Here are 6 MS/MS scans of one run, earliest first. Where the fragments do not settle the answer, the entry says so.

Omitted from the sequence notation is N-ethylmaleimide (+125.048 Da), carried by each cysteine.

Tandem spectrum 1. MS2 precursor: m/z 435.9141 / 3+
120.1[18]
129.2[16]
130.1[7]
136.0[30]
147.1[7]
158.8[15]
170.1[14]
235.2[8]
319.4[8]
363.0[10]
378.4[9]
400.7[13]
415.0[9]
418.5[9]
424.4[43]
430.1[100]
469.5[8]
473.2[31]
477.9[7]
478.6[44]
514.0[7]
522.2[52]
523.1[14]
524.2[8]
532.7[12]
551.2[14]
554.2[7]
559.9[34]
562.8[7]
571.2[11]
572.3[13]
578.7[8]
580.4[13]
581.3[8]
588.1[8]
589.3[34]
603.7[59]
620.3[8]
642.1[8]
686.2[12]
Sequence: KIESNNFGIRK
Estimated confidence: 0.90
Lower-ranked matches: n/a
Chemical formula: C57H96N18O17
Calculated monoisotopic mass: 1304.7201 Da
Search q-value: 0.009
Measured neutral mass: 1304.720 Da
Order not fixed by the main ion series: E3-S4, G8-R10
Matched peaks:
120.1[18] (immonium F)
129.2[16] (?)
130.1[7] (?)
136.0[30] (?)
147.1[7] (y1)
158.8[15] (?)
170.1[14] (?)
235.2[8] (?)
319.4[8] (?)
363.0[10] (?)
378.4[9] (?)
400.7[13] (?)
415.0[9] (?)
418.5[9] (?)
424.4[43] (y7²⁺)
430.1[100] (p-H2O³⁺)
469.5[8] (?)
473.2[31] (y4)
477.9[7] (?)
478.6[44] (?)
514.0[7] (?)
522.2[52] (?)
523.1[14] (?)
524.2[8] (?)
532.7[12] (y9²⁺)
551.2[14] (?)
554.2[7] (b5-H2O)
559.9[34] (?)
562.8[7] (?)
571.2[11] (b10-H2O²⁺)
572.3[13] (b5)
578.7[8] (?)
580.4[13] (b10²⁺ or y10-H2O²⁺)
581.3[8] (?)
588.1[8] (?)
589.3[34] (y10²⁺)
603.7[59] (?)
620.3[8] (y5)
642.1[8] (?)
686.2[12] (b6)

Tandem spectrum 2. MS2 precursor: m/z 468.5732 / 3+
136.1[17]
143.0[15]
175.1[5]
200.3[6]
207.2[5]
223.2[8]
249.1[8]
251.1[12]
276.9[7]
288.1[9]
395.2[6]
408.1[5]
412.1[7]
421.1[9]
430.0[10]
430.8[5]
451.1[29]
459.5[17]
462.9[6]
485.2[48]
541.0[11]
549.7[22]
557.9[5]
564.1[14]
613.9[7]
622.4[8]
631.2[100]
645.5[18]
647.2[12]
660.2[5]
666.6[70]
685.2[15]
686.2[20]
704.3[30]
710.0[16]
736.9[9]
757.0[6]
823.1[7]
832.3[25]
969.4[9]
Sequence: AAYEHQGPVYLR
Estimated confidence: 0.99
Lower-ranked matches: n/a
Chemical formula: C64H94N18O18
Calculated monoisotopic mass: 1402.6993 Da
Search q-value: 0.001
Measured neutral mass: 1402.698 Da
Order not fixed by the main ion series: Y3-E4, P8-V9
Matched peaks:
136.1[17] (immonium Y)
143.0[15] (b2)
175.1[5] (y1)
200.3[6] (?)
207.2[5] (?)
223.2[8] (?)
249.1[8] (?)
251.1[12] (?)
276.9[7] (?)
288.1[9] (y2)
395.2[6] (?)
408.1[5] (?)
412.1[7] (?)
421.1[9] (y10³⁺)
430.0[10] (?)
430.8[5] (?)
451.1[29] (y3)
459.5[17] (?)
462.9[6] (?)
485.2[48] (y8²⁺)
541.0[11] (?)
549.7[22] (y9²⁺ or b10-H2O²⁺)
557.9[5] (?)
564.1[14] (?)
613.9[7] (?)
622.4[8] (?)
631.2[100] (y10²⁺)
645.5[18] (?)
647.2[12] (y5)
660.2[5] (?)
666.6[70] (y11²⁺)
685.2[15] (?)
686.2[20] (?)
704.3[30] (y6)
710.0[16] (?)
736.9[9] (?)
757.0[6] (?)
823.1[7] (?)
832.3[25] (y7)
969.4[9] (y8)

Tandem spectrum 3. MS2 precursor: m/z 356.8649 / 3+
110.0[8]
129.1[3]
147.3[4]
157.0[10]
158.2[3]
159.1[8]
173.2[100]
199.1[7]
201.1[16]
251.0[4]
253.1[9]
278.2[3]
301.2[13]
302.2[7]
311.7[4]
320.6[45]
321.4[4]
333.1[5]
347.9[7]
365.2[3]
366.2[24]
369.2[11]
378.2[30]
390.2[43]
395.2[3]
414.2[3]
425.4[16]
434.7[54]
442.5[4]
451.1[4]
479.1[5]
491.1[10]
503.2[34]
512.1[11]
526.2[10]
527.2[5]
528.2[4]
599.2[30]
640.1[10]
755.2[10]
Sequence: SLIDHLGTGR
Estimated confidence: 0.98
Lower-ranked matches: n/a
Chemical formula: C45H77N15O15
Calculated monoisotopic mass: 1067.5724 Da
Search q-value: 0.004
Measured neutral mass: 1067.573 Da
Order not fixed by the main ion series: T8-R10
Matched peaks:
110.0[8] (immonium H)
129.1[3] (?)
147.3[4] (?)
157.0[10] (y1-H2O)
158.2[3] (?)
159.1[8] (?)
173.2[100] (a2)
199.1[7] (?)
201.1[16] (b2)
251.0[4] (?)
253.1[9] (?)
278.2[3] (?)
301.2[13] (?)
302.2[7] (?)
311.7[4] (?)
320.6[45] (y6²⁺)
321.4[4] (?)
333.1[5] (y3)
347.9[7] (?)
365.2[3] (?)
366.2[24] (?)
369.2[11] (b7²⁺ or y7-H2O²⁺)
378.2[30] (y7²⁺)
390.2[43] (y4)
395.2[3] (?)
414.2[3] (?)
425.4[16] (?)
434.7[54] (y8²⁺)
442.5[4] (?)
451.1[4] (?)
479.1[5] (?)
491.1[10] (y9²⁺)
503.2[34] (y5)
512.1[11] (?)
526.2[10] (?)
527.2[5] (?)
528.2[4] (?)
599.2[30] (?)
640.1[10] (y6)
755.2[10] (y7)

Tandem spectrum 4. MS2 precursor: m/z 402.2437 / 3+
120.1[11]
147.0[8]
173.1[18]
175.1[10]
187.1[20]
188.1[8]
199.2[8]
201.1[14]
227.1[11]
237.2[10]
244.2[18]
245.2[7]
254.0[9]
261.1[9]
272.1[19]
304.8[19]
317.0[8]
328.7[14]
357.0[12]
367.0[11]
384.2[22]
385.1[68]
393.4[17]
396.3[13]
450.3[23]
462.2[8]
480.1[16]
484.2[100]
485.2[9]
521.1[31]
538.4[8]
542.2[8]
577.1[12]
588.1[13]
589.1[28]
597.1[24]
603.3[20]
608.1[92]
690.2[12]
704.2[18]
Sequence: RLDVLSAFRK
Estimated confidence: 0.90
Lower-ranked matches: n/a
Chemical formula: C54H93N17O14
Calculated monoisotopic mass: 1203.7088 Da
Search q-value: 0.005
Measured neutral mass: 1203.709 Da
Order not fixed by the main ion series: R1-D3, F8-R9
Matched peaks:
120.1[11] (immonium F)
147.0[8] (y1)
173.1[18] (?)
175.1[10] (?)
187.1[20] (?)
188.1[8] (?)
199.2[8] (?)
201.1[14] (?)
227.1[11] (?)
237.2[10] (?)
244.2[18] (?)
245.2[7] (?)
254.0[9] (?)
261.1[9] (y4²⁺)
272.1[19] (?)
304.8[19] (y5²⁺)
317.0[8] (?)
328.7[14] (?)
357.0[12] (a3)
367.0[11] (?)
384.2[22] (?)
385.1[68] (b3)
393.4[17] (?)
396.3[13] (p-H2O³⁺)
450.3[23] (y3)
462.2[8] (?)
480.1[16] (?)
484.2[100] (b4)
485.2[9] (b4 isotope)
521.1[31] (y4)
538.4[8] (?)
542.2[8] (?)
577.1[12] (?)
588.1[13] (?)
589.1[28] (?)
597.1[24] (b5)
603.3[20] (?)
608.1[92] (y5)
690.2[12] (?)
704.2[18] (?)

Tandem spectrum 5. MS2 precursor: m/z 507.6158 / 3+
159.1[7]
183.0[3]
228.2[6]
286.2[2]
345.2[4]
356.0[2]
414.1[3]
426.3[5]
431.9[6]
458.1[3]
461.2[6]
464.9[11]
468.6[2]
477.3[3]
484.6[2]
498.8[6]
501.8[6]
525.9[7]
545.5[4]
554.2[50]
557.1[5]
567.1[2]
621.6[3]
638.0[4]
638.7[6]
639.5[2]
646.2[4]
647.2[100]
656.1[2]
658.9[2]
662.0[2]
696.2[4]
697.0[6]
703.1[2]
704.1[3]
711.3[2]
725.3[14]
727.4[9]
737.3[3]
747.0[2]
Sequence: AGVWGEGHGIVLGLR
Estimated confidence: 0.99
Lower-ranked matches: n/a
Chemical formula: C69H109N21O18
Calculated monoisotopic mass: 1519.8259 Da
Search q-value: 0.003
Measured neutral mass: 1519.826 Da
Order not fixed by the main ion series: G7-H8, G9-V11, G13-R15
Matched peaks:
159.1[7] (immonium W)
183.0[3] (?)
228.2[6] (b3)
286.2[2] (?)
345.2[4] (y3)
356.0[2] (?)
414.1[3] (b4)
426.3[5] (?)
431.9[6] (?)
458.1[3] (y4)
461.2[6] (y9²⁺)
464.9[11] (y13³⁺)
468.6[2] (?)
477.3[3] (?)
484.6[2] (?)
498.8[6] (?)
501.8[6] (?)
525.9[7] (y10²⁺)
545.5[4] (?)
554.2[50] (y11²⁺)
557.1[5] (?)
567.1[2] (?)
621.6[3] (?)
638.0[4] (?)
638.7[6] (?)
639.5[2] (?)
646.2[4] (?)
647.2[100] (y12²⁺)
656.1[2] (?)
658.9[2] (?)
662.0[2] (?)
696.2[4] (?)
697.0[6] (y13²⁺)
703.1[2] (?)
704.1[3] (?)
711.3[2] (?)
725.3[14] (y14²⁺)
727.4[9] (y7)
737.3[3] (?)
747.0[2] (?)

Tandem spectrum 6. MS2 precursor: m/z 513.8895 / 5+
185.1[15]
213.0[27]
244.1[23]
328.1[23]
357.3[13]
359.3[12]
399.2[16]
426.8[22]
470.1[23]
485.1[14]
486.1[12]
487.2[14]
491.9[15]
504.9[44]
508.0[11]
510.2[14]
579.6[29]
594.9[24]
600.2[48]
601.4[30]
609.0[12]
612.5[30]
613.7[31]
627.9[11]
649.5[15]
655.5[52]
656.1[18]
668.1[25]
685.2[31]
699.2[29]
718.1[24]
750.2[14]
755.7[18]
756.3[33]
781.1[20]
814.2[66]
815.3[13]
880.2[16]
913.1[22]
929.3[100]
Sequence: not identified
Measured neutral mass: 2564.411 Da

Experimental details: The proteins had been digested by trypsin. Spectra were recorded on Orbitrap Fusion Lumos using HCD fragmentation. Low-resolution MS/MS; allow 0.5 m/z on fragment masses.